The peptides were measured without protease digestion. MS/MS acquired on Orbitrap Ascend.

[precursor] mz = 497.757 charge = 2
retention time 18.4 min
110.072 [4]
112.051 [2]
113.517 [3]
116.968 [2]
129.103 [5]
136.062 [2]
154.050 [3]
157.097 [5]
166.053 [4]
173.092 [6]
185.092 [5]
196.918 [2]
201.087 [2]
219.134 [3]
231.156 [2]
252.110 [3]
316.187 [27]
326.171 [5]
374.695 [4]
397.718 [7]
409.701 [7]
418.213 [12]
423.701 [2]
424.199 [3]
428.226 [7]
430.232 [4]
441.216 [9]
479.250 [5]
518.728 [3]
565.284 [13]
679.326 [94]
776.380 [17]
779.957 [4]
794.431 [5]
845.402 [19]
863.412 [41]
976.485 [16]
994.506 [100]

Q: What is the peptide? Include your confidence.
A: AEARHNPSI, probability 0.99

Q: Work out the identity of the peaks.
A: precursor (994.506), b6 (679.326), b8 (863.412), y3 (316.187), b8-H2O (845.402), b7 (776.380), b5 (565.284), b4 (428.226), y7 2+ (397.718), a2 (173.092), internal PS (185.092), internal ARHN (479.250), internal PS-CO (157.097), y7 (794.431), imm. H (110.072), y4 (430.232), y2 (219.134), internal HN (252.110), b2 (201.087), b8-NH3 2+ (423.701)

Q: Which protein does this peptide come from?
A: E3 ubiquitin-protein ligase RNF19A (RNF19A, Q9NV58), residues 495 to 503.

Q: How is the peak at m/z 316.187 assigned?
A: The peak at m/z 316.187 is y3: the last 3 residues (PSI), charge 1+.

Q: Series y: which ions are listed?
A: y2, y3, y4 and y7.

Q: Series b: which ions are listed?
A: b2, b4, b5, b6, b7 and b8.